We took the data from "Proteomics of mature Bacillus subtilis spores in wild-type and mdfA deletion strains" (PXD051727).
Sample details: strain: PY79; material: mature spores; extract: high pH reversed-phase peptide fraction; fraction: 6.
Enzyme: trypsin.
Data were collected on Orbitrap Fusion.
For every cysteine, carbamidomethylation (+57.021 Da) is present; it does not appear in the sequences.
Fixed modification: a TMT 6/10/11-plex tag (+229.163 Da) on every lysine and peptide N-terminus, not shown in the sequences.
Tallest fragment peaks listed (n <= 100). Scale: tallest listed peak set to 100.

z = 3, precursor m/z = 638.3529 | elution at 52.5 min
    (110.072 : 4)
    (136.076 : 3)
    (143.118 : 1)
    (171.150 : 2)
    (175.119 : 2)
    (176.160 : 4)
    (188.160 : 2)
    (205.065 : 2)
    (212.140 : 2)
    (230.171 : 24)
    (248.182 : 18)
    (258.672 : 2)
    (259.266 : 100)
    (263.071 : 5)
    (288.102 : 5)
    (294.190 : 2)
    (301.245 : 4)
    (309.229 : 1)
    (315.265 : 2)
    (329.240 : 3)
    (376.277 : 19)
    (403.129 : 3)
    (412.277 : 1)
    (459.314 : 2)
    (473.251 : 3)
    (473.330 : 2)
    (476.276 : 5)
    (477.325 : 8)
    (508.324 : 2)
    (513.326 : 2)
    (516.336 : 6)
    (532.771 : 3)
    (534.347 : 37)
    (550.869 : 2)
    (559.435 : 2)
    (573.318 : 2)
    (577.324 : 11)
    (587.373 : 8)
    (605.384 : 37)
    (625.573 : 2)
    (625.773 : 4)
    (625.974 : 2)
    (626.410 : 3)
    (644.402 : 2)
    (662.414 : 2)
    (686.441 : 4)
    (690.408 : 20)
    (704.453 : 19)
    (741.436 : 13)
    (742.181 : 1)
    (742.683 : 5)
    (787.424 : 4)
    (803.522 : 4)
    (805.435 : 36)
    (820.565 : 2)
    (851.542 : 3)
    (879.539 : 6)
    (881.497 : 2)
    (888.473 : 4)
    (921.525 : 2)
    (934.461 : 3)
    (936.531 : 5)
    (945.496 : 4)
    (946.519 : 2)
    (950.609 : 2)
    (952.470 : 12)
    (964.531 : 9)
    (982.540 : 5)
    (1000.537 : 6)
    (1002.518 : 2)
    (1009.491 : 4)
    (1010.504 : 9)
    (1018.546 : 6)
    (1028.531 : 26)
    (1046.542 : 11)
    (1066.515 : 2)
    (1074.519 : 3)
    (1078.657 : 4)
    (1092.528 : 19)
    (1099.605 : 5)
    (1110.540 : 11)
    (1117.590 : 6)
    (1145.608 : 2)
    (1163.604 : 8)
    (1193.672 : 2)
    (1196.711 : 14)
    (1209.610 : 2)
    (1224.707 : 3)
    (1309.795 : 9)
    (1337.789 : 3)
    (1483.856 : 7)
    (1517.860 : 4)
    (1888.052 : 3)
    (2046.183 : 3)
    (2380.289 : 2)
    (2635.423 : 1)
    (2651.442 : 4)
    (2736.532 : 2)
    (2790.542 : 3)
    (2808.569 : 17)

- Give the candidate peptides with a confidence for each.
  #1 VM[Oxidation]TLDM[Oxidation]GTVVAGTK (confidence 0.99)

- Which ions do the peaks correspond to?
  intact tag 230.171, y3-H2O(2+) 258.672, y4-H2O(2+) 294.190, a1 301.245, b1 329.240, y1 376.277, b2-CH4SO 412.277, y2-H2O 459.314, b2 476.276, y2 477.325, b3-CH4SO 513.326, y3-H2O 516.336, y3 534.347, b3 577.324, y4-H2O 587.373, y4 605.384, b4-CH4SO 626.410, a4 662.414, y5-H2O 686.441, b4 690.408, y5 704.453, b5-CH4SO 741.436, b5-H2O 787.424, y6 803.522, b5 805.435, b6-CH4SO 888.473, b6-H2O 934.461, b7-CH4SO 945.496, b6 952.470, b7 1009.491, b8-CH4SO 1046.542, b8-H2O 1092.528, b8 1110.540, b9-CH4SO 1145.608, b9 1209.610

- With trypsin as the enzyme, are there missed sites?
  None were missed.

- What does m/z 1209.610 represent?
  Peak m/z 1209.610 -> b9: the first 9 residues (VMTLDMGTV), charge 1+.

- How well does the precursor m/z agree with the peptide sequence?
  m/z (calc) = 638.3544; error = -2.4 ppm.